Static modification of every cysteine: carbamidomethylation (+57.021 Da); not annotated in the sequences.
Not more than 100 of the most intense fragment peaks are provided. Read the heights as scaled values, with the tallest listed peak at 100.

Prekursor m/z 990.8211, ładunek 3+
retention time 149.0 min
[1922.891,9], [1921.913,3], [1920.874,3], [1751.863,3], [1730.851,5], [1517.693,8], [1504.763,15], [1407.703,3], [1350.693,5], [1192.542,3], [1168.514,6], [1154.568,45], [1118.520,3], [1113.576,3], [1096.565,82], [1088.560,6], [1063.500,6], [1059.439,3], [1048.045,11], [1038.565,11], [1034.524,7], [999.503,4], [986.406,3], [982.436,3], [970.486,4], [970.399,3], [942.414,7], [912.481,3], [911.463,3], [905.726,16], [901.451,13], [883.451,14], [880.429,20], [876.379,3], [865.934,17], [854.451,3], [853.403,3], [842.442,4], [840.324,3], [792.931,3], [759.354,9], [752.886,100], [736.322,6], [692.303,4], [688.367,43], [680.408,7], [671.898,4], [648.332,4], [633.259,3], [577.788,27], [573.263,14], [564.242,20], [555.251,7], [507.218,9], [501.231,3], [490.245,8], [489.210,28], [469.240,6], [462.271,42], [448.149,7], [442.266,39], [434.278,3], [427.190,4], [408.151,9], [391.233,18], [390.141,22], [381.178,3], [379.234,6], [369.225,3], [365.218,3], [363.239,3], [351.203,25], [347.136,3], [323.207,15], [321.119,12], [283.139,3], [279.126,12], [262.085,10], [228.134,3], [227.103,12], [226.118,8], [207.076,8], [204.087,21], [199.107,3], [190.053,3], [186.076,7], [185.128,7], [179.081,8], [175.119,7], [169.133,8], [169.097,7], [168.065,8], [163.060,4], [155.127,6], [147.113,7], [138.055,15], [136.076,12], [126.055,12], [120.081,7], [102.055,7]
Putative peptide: [+43.0058]-YGGSVGSQPPPVAPEPGPVPSSPSQEPPTK
Confidence: 0.99
Modifications: carbamylation on the N-terminus
Mass error: +0.3 ppm
Share of listed intensity explained: 60%
Bonds covered: 18 of 29
Source protein: UBX domain-containing protein 1 (UBXN1, Q04323)
Taxon: Homo sapiens
Observed mass: 2969.441 Da
Annotation: y1 (147.113) | y4 (442.266) | y8 (883.451) | y9 (970.486) | y11 (1154.568) | y11 2+ (577.788) | y13 (1350.693) | y14 (1407.703) | y15 (1504.763) | y15 2+ (752.886) | y17 (1730.851) | y17 2+ (865.934) | y18 2+ (901.451) | y20 2+ (999.503) | y21 2+ (1048.045) | y22 2+ (1096.565) | b1 (207.076) | b3 (321.119) | b4 (408.151) | b5 (507.218) | b6 (564.242) | b9 (876.379) | b4-H2O (390.141) | b5-H2O (489.210) | b7-H2O (633.259) | a1 (179.081) | int. AP (169.097) | int. PT (199.107) | int. QP (226.118) | int. PE (227.103) | int. PGPV (351.203) | int. PPVA (365.218) | int. PEPG (381.178) | int. PPPV (391.233) | int. PPPVA (462.271) | imm E (102.055) | imm Y (136.076)

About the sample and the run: The analysed material came from Homo sapiens. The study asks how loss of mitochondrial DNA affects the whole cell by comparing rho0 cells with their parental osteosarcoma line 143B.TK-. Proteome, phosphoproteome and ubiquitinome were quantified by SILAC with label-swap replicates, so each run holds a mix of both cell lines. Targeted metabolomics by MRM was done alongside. Recorded for this sample: material: cells; strain: 143B.TK- and its rho0 derivative (mixed); method: SILAC labelling, Q Exactive; silac mix: rho0 cells versus parental 143B.TK- cells. Proteins were proteolysed with trypsin. The data were collected using HCD fragmentation.